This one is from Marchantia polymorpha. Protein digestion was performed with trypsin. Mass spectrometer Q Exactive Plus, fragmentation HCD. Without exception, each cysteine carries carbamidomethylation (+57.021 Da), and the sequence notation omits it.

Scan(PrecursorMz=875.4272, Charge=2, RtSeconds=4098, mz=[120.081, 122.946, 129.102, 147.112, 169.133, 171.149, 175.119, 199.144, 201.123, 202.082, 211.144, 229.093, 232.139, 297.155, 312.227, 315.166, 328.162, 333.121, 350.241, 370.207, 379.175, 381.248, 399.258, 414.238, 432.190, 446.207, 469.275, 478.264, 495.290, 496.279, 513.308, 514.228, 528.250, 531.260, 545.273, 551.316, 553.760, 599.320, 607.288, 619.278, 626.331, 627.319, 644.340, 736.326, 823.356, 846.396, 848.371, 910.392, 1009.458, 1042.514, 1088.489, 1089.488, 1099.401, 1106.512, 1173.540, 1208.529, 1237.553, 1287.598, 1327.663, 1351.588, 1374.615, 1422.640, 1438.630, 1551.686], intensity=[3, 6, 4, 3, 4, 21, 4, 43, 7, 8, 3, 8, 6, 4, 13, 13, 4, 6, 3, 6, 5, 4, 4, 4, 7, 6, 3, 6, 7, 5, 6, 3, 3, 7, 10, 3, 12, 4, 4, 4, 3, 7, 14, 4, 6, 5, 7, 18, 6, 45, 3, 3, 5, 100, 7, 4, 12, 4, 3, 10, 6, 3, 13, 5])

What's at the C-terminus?
R (arginine).

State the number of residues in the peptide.
Number of residues: 16.

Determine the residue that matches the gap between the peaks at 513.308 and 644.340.
The residue matching the gap of 131.032 is methionine (M), residue mass 131.040.

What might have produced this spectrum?
- VVLSNMPVSSEEVM(+15.99)GR (prob. 0.99)

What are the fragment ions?
a2 at 171.149, y1 at 175.119, b2 at 199.144, internal LS at 201.123, internal SN at 202.082, y2 at 232.139, internal LSN-18 at 297.155, b3 at 312.227, internal LSN at 315.166, internal SNM at 333.121, y3 at 379.175, b4-18 at 381.248, b4 at 399.258, internal LSNM at 446.207, b5-18 at 495.290, b5-17 at 496.279, b5 at 513.308, y10(2+) at 553.760, y5 at 607.288, y11(2+) at 619.278, b6-18 at 626.331, b6-17 at 627.319, b6 at 644.340, y6 at 736.326, y7 at 823.356, y8-64 at 846.396, y8 at 910.392, y9 at 1009.458, y10-64 at 1042.514, y10-18 at 1088.489, y10-17 at 1089.488, y10 at 1106.512, y11 at 1237.553, y12-64 at 1287.598, y12 at 1351.588, y13 at 1438.630

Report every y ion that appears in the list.
y1, y2, y3, y5, y6, y7, y8, y9, y10, y11, y12 and y13.

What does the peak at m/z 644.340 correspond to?
The ion at m/z 644.340 is b6, corresponding to the first 6 residues (VVLSNM), charge 1+.